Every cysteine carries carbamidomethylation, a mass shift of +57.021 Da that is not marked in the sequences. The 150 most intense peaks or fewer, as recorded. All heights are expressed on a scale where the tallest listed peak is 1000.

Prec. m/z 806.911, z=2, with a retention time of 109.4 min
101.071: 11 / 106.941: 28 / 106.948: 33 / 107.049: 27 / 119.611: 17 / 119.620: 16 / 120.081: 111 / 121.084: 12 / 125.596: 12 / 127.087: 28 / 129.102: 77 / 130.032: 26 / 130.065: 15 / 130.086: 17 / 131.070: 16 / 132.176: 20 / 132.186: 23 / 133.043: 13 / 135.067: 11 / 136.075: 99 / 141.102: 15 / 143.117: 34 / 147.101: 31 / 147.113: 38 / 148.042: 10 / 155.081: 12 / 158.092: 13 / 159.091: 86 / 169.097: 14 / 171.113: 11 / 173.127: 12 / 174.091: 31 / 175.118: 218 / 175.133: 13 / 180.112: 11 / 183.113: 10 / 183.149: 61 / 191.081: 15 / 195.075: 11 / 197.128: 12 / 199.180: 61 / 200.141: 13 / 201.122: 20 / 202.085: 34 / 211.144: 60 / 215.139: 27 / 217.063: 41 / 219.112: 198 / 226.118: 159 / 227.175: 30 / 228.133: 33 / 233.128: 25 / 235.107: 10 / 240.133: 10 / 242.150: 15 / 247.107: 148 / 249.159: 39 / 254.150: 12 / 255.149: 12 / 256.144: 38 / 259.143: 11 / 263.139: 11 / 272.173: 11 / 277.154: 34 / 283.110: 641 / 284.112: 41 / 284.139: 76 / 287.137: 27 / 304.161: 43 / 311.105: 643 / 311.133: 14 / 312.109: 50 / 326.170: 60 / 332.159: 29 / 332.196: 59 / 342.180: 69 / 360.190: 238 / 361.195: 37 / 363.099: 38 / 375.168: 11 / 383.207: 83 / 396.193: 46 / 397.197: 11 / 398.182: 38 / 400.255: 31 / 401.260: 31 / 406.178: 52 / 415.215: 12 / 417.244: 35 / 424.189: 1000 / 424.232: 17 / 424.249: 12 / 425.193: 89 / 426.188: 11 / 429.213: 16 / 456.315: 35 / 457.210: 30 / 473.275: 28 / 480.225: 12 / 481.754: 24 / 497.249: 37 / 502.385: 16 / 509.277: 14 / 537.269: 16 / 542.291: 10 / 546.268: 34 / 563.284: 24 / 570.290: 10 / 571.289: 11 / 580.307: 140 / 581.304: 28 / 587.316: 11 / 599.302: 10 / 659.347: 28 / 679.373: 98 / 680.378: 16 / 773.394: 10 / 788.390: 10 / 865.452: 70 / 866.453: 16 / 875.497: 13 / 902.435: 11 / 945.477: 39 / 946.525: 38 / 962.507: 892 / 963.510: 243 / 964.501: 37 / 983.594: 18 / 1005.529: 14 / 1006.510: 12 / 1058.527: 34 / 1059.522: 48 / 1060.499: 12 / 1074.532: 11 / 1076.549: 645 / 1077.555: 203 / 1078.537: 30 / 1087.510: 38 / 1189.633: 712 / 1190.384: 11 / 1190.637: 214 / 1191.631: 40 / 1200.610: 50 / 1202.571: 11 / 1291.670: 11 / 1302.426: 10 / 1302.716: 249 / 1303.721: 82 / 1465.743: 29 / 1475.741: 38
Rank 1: M(ox)YIINPWVYLER, probability 99%
Calculated mass: 1611.8119 Da; Taxon: Homo sapiens; Residues whose order the peaks leave open: M1-Y2
Labelled peaks:
mz,ion
136.08,immonium Y
158.09,y1-NH3
159.09,immonium W
175.12,y1
199.18,internal-II-CO
200.14,internal-IN-CO
227.18,internal-II
228.13,internal-IN
247.11,b2-CH4SO
249.16,internal-YI-CO
256.14,internal-PW-CO
263.14,internal-VY
277.15,internal-YI
283.11,a2
284.11,a2 13C
284.14,internal-PW
287.14,y2-NH3
304.16,y2
311.11,b2
312.11,b2 13C
360.19,b3-CH4SO
361.20,b3-CH4SO 13C
383.21,internal-PWV
396.19,a3
397.20,a3 13C
398.18,internal-NPW
406.18,b3-H2O
417.24,y3
424.19,b3
425.19,b3 13C
473.28,b4-CH4SO
481.75,y7(2+)
497.25,internal-NPWV
509.28,a4
537.27,b4
546.27,internal-PWVY
563.28,y4-NH3
580.31,y4
587.32,b5-CH4SO
679.37,y5
680.38,y5 13C
788.39,internal-PWVYLE
865.45,y6
866.45,y6 13C
945.48,y7-NH3
962.51,y7
963.51,y7 13C
1059.52,y8-NH3
1076.55,y8
1077.56,y8 13C
1189.63,y9
1190.64,y9 13C
1191.63,y9 13C2
1302.72,y10
1303.72,y10 13C

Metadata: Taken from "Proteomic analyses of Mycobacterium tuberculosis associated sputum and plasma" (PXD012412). Species listed for the study: Mycobacterium tuberculosis and Homo sapiens. Sample details: extract: FASP tryptic digest. Digestion was done with trypsin. Instrument used: Q Exactive. Fragmentation used: HCD.